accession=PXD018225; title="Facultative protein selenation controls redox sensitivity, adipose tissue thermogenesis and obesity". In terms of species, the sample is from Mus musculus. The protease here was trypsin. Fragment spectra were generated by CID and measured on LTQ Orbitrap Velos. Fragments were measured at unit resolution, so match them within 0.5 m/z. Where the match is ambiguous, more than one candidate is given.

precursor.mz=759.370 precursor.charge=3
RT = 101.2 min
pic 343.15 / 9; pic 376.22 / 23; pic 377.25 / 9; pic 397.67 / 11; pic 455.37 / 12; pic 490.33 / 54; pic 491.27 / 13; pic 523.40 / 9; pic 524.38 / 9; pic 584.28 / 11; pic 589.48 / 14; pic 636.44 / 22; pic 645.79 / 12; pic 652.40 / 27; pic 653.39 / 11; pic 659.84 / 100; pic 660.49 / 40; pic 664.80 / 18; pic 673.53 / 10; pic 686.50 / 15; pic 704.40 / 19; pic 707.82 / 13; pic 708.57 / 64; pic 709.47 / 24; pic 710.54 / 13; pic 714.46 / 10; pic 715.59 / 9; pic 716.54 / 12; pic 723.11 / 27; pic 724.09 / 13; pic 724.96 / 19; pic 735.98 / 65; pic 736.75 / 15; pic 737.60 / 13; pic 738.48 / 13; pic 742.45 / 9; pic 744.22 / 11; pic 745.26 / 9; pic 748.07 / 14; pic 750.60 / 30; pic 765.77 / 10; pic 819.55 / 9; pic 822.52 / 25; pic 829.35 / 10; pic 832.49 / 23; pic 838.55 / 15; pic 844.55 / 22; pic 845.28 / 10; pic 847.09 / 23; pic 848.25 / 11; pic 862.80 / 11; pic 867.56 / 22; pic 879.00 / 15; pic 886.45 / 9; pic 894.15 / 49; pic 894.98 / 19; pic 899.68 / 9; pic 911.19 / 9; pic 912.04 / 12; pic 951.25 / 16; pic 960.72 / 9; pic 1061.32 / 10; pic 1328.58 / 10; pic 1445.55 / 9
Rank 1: C(nem)ILEGNNC(nem)TFVQDVNK(tmt) (prob. 0.90)
Modified residues: N-ethylmaleimide on C1, N-ethylmaleimide on C8 and a TMT 6/10/11-plex tag on K16; Matched intensity: 26%; Protein's organism: Mus musculus
Ions assigned: [(376.22, "y1"), (455.37, "b3"), (490.33, "y2"), (491.27, "y2 isotope"), (584.28, "b4"), (589.48, "y3"), (673.53, "b10^2"), (704.40, "y4 or y9^2"), (723.11, "b11^2"), (832.49, "y5"), (844.55, "b13^2"), (847.09, "y12^2"), (894.15, "b14^2"), (951.25, "b15^2")]